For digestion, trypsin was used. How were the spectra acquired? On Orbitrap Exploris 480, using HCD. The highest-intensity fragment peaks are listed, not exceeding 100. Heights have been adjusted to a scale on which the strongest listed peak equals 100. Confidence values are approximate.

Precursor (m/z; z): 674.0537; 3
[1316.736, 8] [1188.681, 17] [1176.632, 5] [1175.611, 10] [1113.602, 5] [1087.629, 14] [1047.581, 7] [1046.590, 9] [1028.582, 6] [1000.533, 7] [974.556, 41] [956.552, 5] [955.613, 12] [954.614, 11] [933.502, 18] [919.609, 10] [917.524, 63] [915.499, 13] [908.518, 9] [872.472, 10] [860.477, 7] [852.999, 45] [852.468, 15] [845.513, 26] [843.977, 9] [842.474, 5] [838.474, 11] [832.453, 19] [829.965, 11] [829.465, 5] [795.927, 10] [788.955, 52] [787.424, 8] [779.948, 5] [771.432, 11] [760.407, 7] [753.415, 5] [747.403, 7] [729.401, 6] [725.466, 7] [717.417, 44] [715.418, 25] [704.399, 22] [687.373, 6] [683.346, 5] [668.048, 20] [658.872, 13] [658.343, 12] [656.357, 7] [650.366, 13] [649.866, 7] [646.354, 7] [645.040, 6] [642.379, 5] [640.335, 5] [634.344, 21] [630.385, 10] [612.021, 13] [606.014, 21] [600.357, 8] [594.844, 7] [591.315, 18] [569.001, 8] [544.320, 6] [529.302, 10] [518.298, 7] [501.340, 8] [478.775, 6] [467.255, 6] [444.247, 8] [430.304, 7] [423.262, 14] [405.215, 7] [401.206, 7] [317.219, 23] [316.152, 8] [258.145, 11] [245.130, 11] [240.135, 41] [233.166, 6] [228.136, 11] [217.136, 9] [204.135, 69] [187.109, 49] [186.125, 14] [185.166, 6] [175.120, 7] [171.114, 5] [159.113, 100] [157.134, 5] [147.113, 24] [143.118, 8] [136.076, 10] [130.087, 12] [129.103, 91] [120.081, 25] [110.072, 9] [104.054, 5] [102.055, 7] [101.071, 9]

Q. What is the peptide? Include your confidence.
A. SVEKFIQTIEKSEALIGK 99%

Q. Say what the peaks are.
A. 159.113 (y3^2), 129.103 (y1-H2O), 204.135 (y2), 917.524 (y16^2), 788.955 (y14^2), 187.109 (b2), 852.999 (y15^2), 717.417 (y7), 240.135 (internal EK-H2O), 974.556 (y9), 845.513 (y8), 120.081 (immonium F), 715.418 (y13^2), 147.113 (y1), 317.219 (y3), 704.399 (b6), 668.048 (prec-H2O^3), 832.453 (b7), 933.502 (b8), 591.315 (b5), 1188.681 (y11), 852.468 (b15^2), 186.125 (y2-H2O), 1087.629 (y10), 423.262 (y8^2), 650.366 (y12-NH3^2), 658.872 (y12^2), 915.499 (b8-H2O), 612.021 (y16^3), 130.087 (y1-NH3), 258.145 (internal EK), 795.927 (b14^2), 630.385 (y6), 1046.590 (b9), 908.518 (y16-H2O^2), 101.071 (immonium Q), 316.152 (b3), 569.001 (y15^3), 143.118 (internal IG-CO), 501.340 (y5), 444.247 (b4), 1316.736 (y12), 401.206 (internal SEAL), 405.215 (internal EKF), 594.844 (y11^2), 430.304 (y4), 649.866 (y12-H2O^2), 102.055 (immonium E), 760.407 (b13^2), 518.298 (internal EKFI), 478.775 (y9-H2O^2), 544.320 (y10^2), 1028.582 (b9-H2O), 467.255 (b8^2), 687.373 (b6-NH3), 645.040 (y17^3), 956.552 (y9-H2O), 171.114 (internal IG), 779.948 (y14-H2O^2)